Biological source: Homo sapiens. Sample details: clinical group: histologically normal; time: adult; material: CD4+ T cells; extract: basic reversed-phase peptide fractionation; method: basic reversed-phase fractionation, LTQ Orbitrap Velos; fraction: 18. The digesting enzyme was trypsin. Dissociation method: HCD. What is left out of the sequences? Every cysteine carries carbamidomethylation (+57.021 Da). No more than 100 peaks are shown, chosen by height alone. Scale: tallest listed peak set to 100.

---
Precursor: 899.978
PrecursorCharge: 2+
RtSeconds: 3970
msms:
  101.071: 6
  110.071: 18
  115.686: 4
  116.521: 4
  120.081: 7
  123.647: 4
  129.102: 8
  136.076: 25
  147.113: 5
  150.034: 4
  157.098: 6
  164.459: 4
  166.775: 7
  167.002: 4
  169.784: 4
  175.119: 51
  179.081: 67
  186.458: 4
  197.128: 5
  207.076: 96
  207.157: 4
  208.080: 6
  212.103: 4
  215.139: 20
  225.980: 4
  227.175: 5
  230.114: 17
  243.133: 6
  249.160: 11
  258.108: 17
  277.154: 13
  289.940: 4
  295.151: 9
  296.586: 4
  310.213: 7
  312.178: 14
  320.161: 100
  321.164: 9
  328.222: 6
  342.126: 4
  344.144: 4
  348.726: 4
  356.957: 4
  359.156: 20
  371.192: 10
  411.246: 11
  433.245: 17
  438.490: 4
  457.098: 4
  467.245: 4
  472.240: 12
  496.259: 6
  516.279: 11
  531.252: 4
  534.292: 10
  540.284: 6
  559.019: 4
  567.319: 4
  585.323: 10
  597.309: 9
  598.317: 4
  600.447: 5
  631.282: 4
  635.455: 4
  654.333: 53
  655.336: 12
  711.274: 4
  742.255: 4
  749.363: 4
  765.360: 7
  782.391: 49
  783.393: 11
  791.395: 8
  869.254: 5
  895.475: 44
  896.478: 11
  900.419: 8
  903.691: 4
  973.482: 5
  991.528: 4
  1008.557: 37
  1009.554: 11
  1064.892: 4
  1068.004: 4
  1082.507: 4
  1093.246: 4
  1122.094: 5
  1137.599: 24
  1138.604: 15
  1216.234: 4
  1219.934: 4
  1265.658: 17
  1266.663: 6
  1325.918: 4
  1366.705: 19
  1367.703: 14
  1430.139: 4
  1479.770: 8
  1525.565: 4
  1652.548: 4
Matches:
* (carb)-YLLTQELLQGGEVHR (almost certain)
PTMs: carbamylation on the N-terminus | Calculated mass: 1797.9373 Da | Matched intensity: 79% | Backbone bonds with an ion: 14 of 14
What each peak is: b2 320.16; b1 207.08; a1 179.08; y6 654.33; y1 175.12; y7 782.39; y8 895.48; y9 1008.56; imm(Y) 136.08; y10 1137.60; int. TQE 359.16; int. LT 215.14; y12 1366.71; imm(H) 110.07; int. QE 258.11; b3 433.25; y11 1265.66; int. TQ 230.11; y10 isotope 1138.60; y2 312.18; y12 isotope 1367.70; int. LTQE 472.24; y6 isotope 655.34; b4-18 516.28; y9 isotope 1009.55; y3 411.25; y7 isotope 783.39; y8 isotope 896.48; b4 534.29; int. QEL 371.19; y2-17 295.15; b2 isotope 321.16; y5 597.31; b6 791.40; y7-17 765.36; int. LLT-18 310.21; y11 isotope 1266.66; imm(Q) 101.07; int. LLT 328.22; y4 540.28; int. EL 243.13; b1 isotope 208.08; int. LT-18 197.13; int. LL 227.18; y9-17 991.53; int. TQ-18 212.10; y5 isotope 598.32